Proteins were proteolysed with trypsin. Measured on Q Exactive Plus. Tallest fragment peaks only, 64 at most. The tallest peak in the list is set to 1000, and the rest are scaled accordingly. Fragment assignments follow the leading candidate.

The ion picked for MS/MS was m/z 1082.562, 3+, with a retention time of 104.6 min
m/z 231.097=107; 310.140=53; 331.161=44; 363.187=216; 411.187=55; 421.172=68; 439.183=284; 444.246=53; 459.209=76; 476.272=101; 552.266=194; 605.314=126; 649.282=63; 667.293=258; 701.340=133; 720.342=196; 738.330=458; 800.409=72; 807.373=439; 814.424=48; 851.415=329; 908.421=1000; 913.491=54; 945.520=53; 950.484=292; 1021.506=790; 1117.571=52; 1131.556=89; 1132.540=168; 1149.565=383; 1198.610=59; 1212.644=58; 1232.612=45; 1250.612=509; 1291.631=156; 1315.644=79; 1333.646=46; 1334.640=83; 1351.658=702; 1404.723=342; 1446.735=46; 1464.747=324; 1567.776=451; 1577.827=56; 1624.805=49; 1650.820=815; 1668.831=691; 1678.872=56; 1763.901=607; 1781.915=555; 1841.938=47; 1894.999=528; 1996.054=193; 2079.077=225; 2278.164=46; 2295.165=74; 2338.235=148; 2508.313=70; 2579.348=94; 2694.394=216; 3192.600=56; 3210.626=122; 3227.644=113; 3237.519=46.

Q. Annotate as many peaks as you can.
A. int TE (231.097), b_3 (310.140), int TTQ (331.161), y_3 (363.187), a_4 (411.187), b_4-H2O (421.172), b_4 (439.183), int LTTQ (444.246), int TELD (459.209), y_4 (476.272), b_5 (552.266), y_5 (605.314), b_6-H2O (649.282), b_6 (667.293), y_6 (720.342), b_7 (738.330), y_7 (807.373), b_8 (851.415), y_8 (908.421), b_9 (950.484), y_9 (1021.506), y_10-H2O (1131.556), y_10-NH3 (1132.540), y_10 (1149.565), y_11-H2O (1232.612), y_11 (1250.612), b_12 (1291.631), y_12-H2O (1333.646), y_12-NH3 (1334.640), y_12 (1351.658), b_13 (1404.723), y_13-H2O (1446.735), y_13 (1464.747), b_14 (1567.776), y_14 (1577.827), b_15-H2O (1650.820), b_15 (1668.831), y_15 (1678.872), b_16-H2O (1763.901), b_16 (1781.915), y_16 (1841.938), b_17 (1894.999), b_18 (1996.054), b_19-H2O (2079.077), y_20-H2O (2278.164), b_21 (2338.235), y_22 (2508.313), y_23 (2579.348), y_24 (2694.394)

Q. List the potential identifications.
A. {"[-17.0265]-QPTELDALVFGHLYTILTTQLTSDELSEK": "99%"}

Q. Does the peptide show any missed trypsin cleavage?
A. Missed sites: 0.

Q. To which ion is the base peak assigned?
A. The peak at m/z 908.421 is y_8: the last 8 residues (TSDELSEK), charge 1+.

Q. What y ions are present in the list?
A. y3, y4, y5, y6, y7, y8, y9, y10, y11, y12, y13, y14, y15, y16, y22, y23 and y24.

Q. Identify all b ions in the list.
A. b3, b4, b5, b6, b7, b8, b9, b12, b13, b14, b15, b16, b17, b18 and b21.